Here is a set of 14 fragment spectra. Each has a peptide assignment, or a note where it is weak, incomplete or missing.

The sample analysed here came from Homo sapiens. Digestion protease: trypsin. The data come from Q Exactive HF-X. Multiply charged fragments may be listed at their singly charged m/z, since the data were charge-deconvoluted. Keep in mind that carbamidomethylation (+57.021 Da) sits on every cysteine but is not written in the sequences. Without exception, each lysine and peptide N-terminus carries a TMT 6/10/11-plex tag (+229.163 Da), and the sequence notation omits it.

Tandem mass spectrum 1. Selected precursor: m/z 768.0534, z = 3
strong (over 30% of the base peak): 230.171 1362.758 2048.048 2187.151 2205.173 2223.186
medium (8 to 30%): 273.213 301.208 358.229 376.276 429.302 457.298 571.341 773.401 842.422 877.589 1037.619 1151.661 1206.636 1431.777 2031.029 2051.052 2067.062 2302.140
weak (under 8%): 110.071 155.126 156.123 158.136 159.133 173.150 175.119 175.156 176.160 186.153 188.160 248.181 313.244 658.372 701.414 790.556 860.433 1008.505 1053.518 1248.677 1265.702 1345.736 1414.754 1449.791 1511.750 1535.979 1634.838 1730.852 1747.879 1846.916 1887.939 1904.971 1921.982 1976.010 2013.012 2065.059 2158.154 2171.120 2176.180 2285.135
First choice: AGVNSDS[Phospho]PNNCSGKK (prob. 99%)
Modified residues: phosphorylation on S7; Protein: Lysine-specific demethylase 3A (KDM3A, Q9Y4C1); Order not fixed by the main ion series: G13-K14
Peak identities: y1 at 376.276, y3 at 790.556, y4 at 877.589, y5 at 1037.619, y6 at 1151.661, y7 at 1265.702, y8 at 1362.758, b1 at 301.208, b2 at 358.229, b3 at 457.298, b4 at 571.341, b5 at 658.372, b6 at 773.401, y7-NH3 at 1248.677, y8-NH3 at 1345.736, y9-H3PO4 at 1431.777, y9-H2O at 1511.750, y12-H3PO4 at 1747.879, b7-H3PO4 at 842.422, b9-H3PO4 at 1053.518, a1 at 273.213, a3 at 429.302, p at 2302.140, intact tag at 230.171

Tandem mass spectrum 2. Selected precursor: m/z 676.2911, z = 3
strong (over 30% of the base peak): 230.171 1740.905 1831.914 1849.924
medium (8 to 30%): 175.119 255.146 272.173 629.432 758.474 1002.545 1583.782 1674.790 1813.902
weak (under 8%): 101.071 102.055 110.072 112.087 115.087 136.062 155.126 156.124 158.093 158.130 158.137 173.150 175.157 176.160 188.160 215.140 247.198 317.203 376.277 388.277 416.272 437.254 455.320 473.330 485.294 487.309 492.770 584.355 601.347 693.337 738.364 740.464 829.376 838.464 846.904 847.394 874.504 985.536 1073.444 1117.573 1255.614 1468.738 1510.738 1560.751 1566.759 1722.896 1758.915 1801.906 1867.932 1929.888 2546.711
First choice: SVS[Phospho]CS[Phospho]DEDEKPR (prob. 99%)
Modified residues: phosphorylation on S3 and phosphorylation on S5; Protein: BRCA2-interacting transcriptional repressor EMSY (EMSY, Q7Z589); Order not fixed by the main ion series: S3-S5
Peak identities: y1 at 175.119, y2 at 272.173, y3 at 629.432, y4 at 758.474, y5(2+) at 437.254, y6 at 1002.545, y7 at 1117.573, b1 at 317.203, b2 at 416.272, y1-NH3 at 158.093, y2-NH3 at 255.146, y4-H2O at 740.464, y6-H2O(2+) at 492.770, b3-H3PO4 at 485.294, a2 at 388.277, imm(E) at 102.055, imm(R-NH3) at 112.087, intact tag at 230.171

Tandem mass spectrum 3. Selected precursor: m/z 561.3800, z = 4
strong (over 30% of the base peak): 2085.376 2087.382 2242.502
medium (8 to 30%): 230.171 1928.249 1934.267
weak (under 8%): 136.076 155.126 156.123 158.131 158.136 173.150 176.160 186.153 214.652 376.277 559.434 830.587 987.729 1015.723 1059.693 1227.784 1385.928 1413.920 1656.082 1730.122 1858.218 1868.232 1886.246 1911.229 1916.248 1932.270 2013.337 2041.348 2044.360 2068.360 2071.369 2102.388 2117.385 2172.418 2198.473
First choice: AKKPAGATPKK (prob. 90%)
Modified residues: only the fixed ones; Protein: Histone H1.5 (H1-5, P16401); Order not fixed by the main ion series: A1-K3, P4-A5, G6-T8, P9-K10
Peak identities: y1 at 376.277, y3 at 830.587, y6 at 1059.693, y8 at 1227.784, b3 at 1015.723, a3 at 987.729, p at 2242.502, intact tag at 230.171

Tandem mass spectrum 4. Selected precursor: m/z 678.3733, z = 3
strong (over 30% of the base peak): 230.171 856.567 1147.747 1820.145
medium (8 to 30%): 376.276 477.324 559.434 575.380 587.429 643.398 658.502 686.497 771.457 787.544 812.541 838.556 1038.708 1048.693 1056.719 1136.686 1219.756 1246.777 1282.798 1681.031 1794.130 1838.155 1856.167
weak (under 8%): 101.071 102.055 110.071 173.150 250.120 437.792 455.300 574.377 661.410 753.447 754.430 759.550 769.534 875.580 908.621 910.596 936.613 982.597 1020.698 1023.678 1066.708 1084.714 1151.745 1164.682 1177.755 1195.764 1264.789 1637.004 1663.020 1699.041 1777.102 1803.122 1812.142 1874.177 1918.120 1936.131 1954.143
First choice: KVTS[Phospho]PLQS[Phospho]PTK (prob. 99%)
Modified residues: phosphorylation on S4 and phosphorylation on S8; Protein: Pleckstrin homology domain-containing family A member 7 (PLEKHA7, Q6IQ23); Order not fixed by the main ion series: S4-L6, Q7-S8
Peak identities: y1 at 376.276, y2 at 477.324, y3 at 574.377, b1 at 587.429, b2 at 686.497, b3 at 787.544, b6 at 1164.682, y4-H3PO4 at 643.398, y5-H3PO4 at 771.457, b3-H2O at 769.534, b4-H3PO4 at 856.567, b6-H3PO4 at 1066.708, a1 at 559.434, a2 at 658.502, a3 at 759.550, a6 at 1136.686, imm(Q) at 101.071, intact tag at 230.171

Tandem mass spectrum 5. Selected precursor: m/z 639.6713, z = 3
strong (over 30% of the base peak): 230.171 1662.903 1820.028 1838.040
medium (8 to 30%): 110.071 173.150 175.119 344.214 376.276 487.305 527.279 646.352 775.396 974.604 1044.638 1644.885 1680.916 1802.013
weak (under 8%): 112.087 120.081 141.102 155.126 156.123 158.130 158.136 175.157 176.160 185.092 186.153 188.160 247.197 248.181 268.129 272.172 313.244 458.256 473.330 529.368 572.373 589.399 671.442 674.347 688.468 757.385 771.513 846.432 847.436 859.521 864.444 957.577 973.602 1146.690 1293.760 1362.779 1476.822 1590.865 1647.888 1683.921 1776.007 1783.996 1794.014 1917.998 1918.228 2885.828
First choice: NNS[Phospho]FTAPSTVGKR (prob. 90%) or NNSFT[Phospho]APSTVGKR (prob. 10%)
The peaks do not settle the modification site.
Modified residues: phosphorylation on S3; Protein: Poly(A)-specific ribonuclease PARN (PARN, O95453); Order not fixed by the main ion series: S3-T5, P7-T9, G11-K12
Peak identities, taking the likeliest candidate: y1 at 175.119, y3 at 589.399, y4 at 688.468, y7 at 973.602, y7(2+) at 487.305, y8 at 1044.638, b1 at 344.214, b2 at 458.256, y3-NH3 at 572.373, y4-NH3 at 671.442, y6-NH3 at 859.521, b3-H3PO4 at 527.279, b4-H3PO4 at 674.347, b5-H3PO4 at 775.396, b6-H3PO4 at 846.432, imm(R-NH3) at 112.087, imm(F) at 120.081, intact tag at 230.171

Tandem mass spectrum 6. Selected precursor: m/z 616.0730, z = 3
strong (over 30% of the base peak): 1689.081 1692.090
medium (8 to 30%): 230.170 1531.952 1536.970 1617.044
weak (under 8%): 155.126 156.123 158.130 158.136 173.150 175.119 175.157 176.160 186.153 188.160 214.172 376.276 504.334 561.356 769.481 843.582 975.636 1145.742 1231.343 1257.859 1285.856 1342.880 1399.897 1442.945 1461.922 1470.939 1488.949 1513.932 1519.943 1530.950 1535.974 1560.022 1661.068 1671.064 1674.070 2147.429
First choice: GGKGLGKGGAK (prob. 90%)
Modified residues: only the fixed ones; Protein: Histone H4 (H4C1, P62805); Order not fixed by the main ion series: G2-K3, G4-L5, G6-K7
Peak identities: y1 at 376.276, y3 at 504.334, y4 at 561.356, y6 at 975.636, y8 at 1145.742, y10 at 1560.022, b7 at 1285.856, b8 at 1342.880, b9 at 1399.897, b10 at 1470.939, a7 at 1257.859, a10 at 1442.945, intact tag at 230.170

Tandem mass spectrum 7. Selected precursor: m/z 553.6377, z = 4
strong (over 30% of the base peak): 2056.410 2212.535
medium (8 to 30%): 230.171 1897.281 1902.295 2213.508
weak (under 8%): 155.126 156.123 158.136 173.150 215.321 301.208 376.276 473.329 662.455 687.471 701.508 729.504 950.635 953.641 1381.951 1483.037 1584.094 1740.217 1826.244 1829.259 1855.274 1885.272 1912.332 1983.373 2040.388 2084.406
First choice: AAKPKVVKPK (prob. 90%)
Modified residues: only the fixed ones; Protein: Histone H1.2 (H1-2, P16403); Order not fixed by the main ion series: A2-K3, P4-V7
Peak identities: y1 at 376.276, y2 at 473.329, y7 at 1483.037, b1 at 301.208, b3 at 729.504, b7 at 1381.951, a3 at 701.508, intact tag at 230.171

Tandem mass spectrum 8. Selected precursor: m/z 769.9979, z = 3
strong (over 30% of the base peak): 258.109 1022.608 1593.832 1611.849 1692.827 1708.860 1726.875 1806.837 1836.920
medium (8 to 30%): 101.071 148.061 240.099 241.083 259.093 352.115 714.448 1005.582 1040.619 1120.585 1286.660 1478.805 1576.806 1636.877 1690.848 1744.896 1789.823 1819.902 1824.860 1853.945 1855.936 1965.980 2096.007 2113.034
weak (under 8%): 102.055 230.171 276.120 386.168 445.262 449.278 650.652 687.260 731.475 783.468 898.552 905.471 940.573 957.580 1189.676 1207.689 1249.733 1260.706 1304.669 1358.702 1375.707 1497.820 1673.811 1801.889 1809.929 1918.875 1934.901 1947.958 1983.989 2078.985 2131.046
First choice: SQIRSRT[Phospho]PS[Phospho]ASNDDQQE (prob. 65%) or SQIRS[Phospho]RTPS[Phospho]ASNDDQQE (prob. 10%) or SQIRSRT[Phospho]PSAS[Phospho]NDDQQE (prob. 10%) or SQIRS[Phospho]RT[Phospho]PSASNDDQQE (prob. 5%)
The peaks do not settle the modification site.
Protein: Small glutamine-rich tetratricopeptide repeat-containing protein alpha (SGTA, O43765)
Peak identities, taking the likeliest candidate: y1 at 148.061, y2 at 276.120, b2 at 445.262, b4 at 714.448, b6 at 957.580, y2-H2O at 258.109, y2-NH3 at 259.093, y3-H2O at 386.168, b5-H2O at 783.468, b7-H3PO4 at 1040.619, b7-H2O at 1120.585, b9-H3PO4 at 1304.669, b10-H3PO4 at 1375.707, b14-H3PO4 at 1806.837, b15-H3PO4 at 1934.901, imm(Q) at 101.071, imm(E) at 102.055, intact tag at 230.171

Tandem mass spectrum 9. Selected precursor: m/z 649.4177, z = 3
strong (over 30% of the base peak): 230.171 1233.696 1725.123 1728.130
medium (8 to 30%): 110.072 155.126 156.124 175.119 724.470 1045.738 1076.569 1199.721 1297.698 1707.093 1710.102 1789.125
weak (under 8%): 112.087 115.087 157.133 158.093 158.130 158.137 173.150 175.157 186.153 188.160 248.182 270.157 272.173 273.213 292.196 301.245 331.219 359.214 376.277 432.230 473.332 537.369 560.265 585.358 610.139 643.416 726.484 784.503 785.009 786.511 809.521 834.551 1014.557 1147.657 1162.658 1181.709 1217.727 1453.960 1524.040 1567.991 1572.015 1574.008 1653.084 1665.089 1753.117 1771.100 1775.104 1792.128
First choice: EKKM[Oxidation]PKPR (prob. 90%)
Modified residues: oxidation on M4; Protein: Nuclear ubiquitous casein and cyclin-dependent kinase substrate 1 (NUCKS1, Q9H1E3); Order not fixed by the main ion series: P5-K6
Peak identities: y1 at 175.119, y2 at 272.173, y4 at 726.484, b1 at 359.214, b3(2+) at 537.369, y1-NH3 at 158.093, y5-CH4SO at 809.521, y7-CH4SO at 1524.040, a1 at 331.219, a3 at 1045.738, p-H2O(3+) at 643.416, imm(R-NH3) at 112.087, intact tag at 230.171

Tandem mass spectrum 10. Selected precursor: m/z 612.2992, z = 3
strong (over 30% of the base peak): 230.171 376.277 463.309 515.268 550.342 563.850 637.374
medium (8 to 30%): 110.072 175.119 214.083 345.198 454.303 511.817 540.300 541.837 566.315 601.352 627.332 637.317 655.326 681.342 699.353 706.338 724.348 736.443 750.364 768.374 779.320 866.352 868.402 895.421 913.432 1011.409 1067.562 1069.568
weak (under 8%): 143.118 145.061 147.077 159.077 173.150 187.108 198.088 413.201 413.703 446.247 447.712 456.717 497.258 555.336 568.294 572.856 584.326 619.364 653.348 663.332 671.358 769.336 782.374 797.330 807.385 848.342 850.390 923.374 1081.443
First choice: DTS[Phospho]PSSGSAVSSSK (prob. 98%)
Modified residues: phosphorylation on S3; Protein: Periphilin-1 (PPHLN1, Q8NEY8); Order not fixed by the main ion series: S3-S5, S6-A9
Peak identities: y1 at 376.277, y2 at 463.309, y3 at 550.342, y4 at 637.374, y5 at 736.443, b1 at 345.198, b2 at 446.247, b5 at 797.330, y4-H2O at 619.364, b3-H3PO4 at 515.268, b5-H3PO4 at 699.353, b5-H2O at 779.320, b6-H2O at 866.352, b7-H2O at 923.374, b9-H2O at 1081.443, a5 at 769.336, internal-SG at 145.061, internal-SA at 159.077, internal-VS at 187.108, intact tag at 230.171

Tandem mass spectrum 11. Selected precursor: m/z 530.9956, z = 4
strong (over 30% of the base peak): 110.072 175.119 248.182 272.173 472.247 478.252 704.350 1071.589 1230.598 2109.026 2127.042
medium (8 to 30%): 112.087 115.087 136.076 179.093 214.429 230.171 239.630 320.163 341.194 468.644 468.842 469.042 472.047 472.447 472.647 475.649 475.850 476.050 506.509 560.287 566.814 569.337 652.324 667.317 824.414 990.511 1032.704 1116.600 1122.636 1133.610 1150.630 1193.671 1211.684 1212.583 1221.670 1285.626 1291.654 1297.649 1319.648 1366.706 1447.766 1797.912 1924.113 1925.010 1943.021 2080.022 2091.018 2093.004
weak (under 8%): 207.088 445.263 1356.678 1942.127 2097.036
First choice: GGRS[Phospho]PRPGSSAPEHS[Phospho]PR (prob. 85%)
Modified residues: phosphorylation on S4 and phosphorylation on S15; Protein: Serine/threonine-protein kinase ULK1 (ULK1, O75385); Order not fixed by the main ion series: G1-S4, P5-A11, P12-S15
Peak identities: y1 at 175.119, y2 at 272.173, b4 at 667.317, b11 at 1319.648, y3-H3PO4 at 341.194, y4-H3PO4 at 478.252, y4-H3PO4(2+) at 239.630, y6-H3PO4 at 704.350, y13-H3PO4 at 1356.678, b4-H3PO4 at 569.337, b10-H3PO4 at 1150.630, b10-H2O at 1230.598, b11-H3PO4 at 1221.670, b13-H3PO4 at 1447.766, a11 at 1291.654, p-H3PO4(4+) at 506.509, imm(H) at 110.072, imm(R-NH3) at 112.087, intact tag at 230.171

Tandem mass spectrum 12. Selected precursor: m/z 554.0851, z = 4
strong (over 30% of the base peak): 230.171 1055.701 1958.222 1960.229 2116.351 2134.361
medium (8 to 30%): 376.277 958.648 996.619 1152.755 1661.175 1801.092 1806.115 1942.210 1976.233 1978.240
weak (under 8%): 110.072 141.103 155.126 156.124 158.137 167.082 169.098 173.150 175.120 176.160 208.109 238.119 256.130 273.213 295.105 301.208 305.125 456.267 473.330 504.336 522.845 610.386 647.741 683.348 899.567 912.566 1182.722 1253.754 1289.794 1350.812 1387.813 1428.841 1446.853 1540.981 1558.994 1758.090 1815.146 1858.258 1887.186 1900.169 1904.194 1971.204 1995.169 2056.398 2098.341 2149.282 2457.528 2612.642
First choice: AAGAGKVTKS[Phospho]AQK (prob. 65%) or AAGAGKVT[Phospho]KSAQK (prob. 20%)
The peaks do not settle the modification site.
Peak identities, taking the likeliest candidate: y1 at 376.277, y2 at 504.336, b1 at 301.208, y8-H3PO4 at 1558.994, y12-H3PO4 at 1815.146, b7-NH3 at 996.619, b10-H3PO4 at 1540.981, a1 at 273.213, intact tag at 230.171

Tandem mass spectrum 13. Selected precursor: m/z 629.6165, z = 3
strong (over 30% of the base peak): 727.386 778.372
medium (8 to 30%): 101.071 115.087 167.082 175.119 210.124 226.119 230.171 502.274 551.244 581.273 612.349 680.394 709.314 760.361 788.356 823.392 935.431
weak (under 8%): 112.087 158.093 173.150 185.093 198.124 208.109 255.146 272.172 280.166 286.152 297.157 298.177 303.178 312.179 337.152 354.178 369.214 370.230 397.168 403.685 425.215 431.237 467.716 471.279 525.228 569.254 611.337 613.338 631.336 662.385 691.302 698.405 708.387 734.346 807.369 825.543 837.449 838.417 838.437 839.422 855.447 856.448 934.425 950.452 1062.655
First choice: S[Phospho]ATAS[Phospho]PQQPQAQQR (prob. 95%)
Modified residues: phosphorylation on S1 and phosphorylation on S5; Order not fixed by the main ion series: A2-T3, A4-Q7, P9-Q10
Peak identities: y1 at 175.119, y2 at 303.178, y3 at 431.237, y4 at 502.274, y6 at 727.386, y7 at 855.447, b1 at 397.168, b3 at 569.254, y1-NH3 at 158.093, y2-NH3 at 286.152, y7-NH3 at 838.417, b2-H3PO4 at 370.230, b3-H3PO4 at 471.279, b3-H2O at 551.244, b5-H3PO4 at 709.314, b7-H3PO4 at 934.425, internal-PQA at 297.157, internal-PQQ at 354.178, internal-QPQA at 425.215, imm(Q) at 101.071, imm(R-NH3) at 112.087, intact tag at 230.171

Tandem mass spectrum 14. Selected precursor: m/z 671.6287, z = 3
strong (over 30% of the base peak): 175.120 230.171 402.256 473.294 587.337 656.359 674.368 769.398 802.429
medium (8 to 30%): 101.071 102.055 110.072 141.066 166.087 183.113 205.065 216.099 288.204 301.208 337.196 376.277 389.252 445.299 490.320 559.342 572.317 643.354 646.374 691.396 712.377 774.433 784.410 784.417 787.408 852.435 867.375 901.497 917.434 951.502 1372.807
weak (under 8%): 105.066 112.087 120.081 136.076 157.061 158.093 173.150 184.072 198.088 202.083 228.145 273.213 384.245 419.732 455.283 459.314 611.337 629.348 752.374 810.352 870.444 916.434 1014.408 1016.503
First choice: ATANSQVM[Oxidation]GS[Phospho]ANS[Phospho]TLR (prob. 98%)
Modified residues: oxidation on M8, phosphorylation on S10 and phosphorylation on S13; Protein: G-protein coupled receptor family C group 5 member C (GPRC5C, Q9NQ84); Order not fixed by the main ion series: M8-S13
Peak identities: y1 at 175.120, y2 at 288.204, y3 at 389.252, b1 at 301.208, b2 at 402.256, b3 at 473.294, b4 at 587.337, b5 at 674.368, b6 at 802.429, b7 at 901.497, y1-NH3 at 158.093, y5-H3PO4 at 572.317, y6-H3PO4 at 643.354, y7-H3PO4 at 810.352, y8-H3PO4 at 867.375, y9-H3PO4 at 1014.408, b2-H2O at 384.245, b3-H2O at 455.283, b5-H2O at 656.359, b6-H2O at 784.417, a1 at 273.213, a3 at 445.299, a4 at 559.342, a5 at 646.374, a6 at 774.433, internal-NS-H2O at 184.072, internal-SQ-H2O at 198.088, internal-NS at 202.083, internal-M[Oxidation]G at 205.065, internal-SQ at 216.099, imm(Q) at 101.071, imm(R-NH3) at 112.087, intact tag at 230.171